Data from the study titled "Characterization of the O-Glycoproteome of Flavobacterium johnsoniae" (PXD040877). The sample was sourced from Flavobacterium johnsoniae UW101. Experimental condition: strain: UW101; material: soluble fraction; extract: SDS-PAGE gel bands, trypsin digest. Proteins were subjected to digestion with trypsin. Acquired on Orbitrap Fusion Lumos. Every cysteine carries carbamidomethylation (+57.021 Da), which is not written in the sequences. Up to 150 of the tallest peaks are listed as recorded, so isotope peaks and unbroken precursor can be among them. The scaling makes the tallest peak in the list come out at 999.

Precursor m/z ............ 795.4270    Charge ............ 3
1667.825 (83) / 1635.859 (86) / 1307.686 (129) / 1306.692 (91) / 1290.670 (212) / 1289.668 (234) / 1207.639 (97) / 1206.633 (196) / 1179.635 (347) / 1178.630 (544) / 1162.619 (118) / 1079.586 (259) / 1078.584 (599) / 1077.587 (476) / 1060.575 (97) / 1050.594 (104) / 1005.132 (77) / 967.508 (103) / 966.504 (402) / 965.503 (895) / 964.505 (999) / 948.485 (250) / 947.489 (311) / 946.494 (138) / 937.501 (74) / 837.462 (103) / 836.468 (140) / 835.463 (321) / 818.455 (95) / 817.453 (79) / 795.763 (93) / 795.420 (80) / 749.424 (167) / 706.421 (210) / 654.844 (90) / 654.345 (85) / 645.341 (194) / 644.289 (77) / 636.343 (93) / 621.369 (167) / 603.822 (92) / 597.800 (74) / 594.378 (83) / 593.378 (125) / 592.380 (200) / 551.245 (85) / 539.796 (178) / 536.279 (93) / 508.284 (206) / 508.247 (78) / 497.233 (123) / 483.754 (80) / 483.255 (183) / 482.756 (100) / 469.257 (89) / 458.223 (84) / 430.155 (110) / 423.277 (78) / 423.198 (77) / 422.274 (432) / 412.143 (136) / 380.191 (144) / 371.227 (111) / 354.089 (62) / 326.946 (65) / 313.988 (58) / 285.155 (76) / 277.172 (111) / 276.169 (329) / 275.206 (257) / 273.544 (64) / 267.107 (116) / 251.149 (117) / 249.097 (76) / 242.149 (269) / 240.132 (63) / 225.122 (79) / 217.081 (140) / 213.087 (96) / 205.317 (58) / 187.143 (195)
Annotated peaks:
275.206  y2
422.274  y3
592.380  y5
706.421  y6
835.463  y7
964.505  y8
482.756  y8++
1077.587  y9
1178.630  y10
1306.692  y11
1635.859  y14
371.227  b3
508.284  b4
621.369  b5
749.424  b6
483.255  b8++
1078.584  b9
539.796  b9++
1206.633  b10
603.822  b10++
1307.686  b11
654.345  b11++
817.453  y7-H2O
946.494  y8-H2O
818.455  b7-H2O
947.489  b8-H2O
1060.575  b9-H2O
1289.668  b11-H2O
645.341  b11-H2O++
593.378  a5
1050.594  a9
217.081  int. SE
242.149  int. LQ
249.097  int. EH-H2O
251.149  int. HL
267.107  int. EH
276.169  int. FK
285.155  int. NGI
380.191  int. EHL
430.155  int. EENG
458.223  int. LQSE
508.247  int. EHLQ
277.172  int. FK isotope
423.277  y3 isotope
483.754  b8++ isotope
594.378  a5 isotope
654.844  b11++ isotope
836.468  y7 isotope
948.485  b8-H2O isotope
965.503  y8 isotope
966.504  y8 2nd isotope
967.508  y8 3rd isotope
1079.586  b9 isotope
1179.635  y10 isotope
1207.639  b10 isotope
1290.670  b11-H2O isotope
Hits:
#1 IKEHLQSELQTIEENGIFKK, 99%
Modified residues: none
Theoretical neutral mass: 2383.2747 Da
Mass error: -6.5 ppm
Matched intensity: 84%
Protein match: 2-amino-3-ketobutyrate coenzyme A ligase (kbl, A5FM40)
Residues: 5-24
Species: Flavobacterium johnsoniae
Order not fixed by the main ion series: I1-E3, S7-E8, G16-I17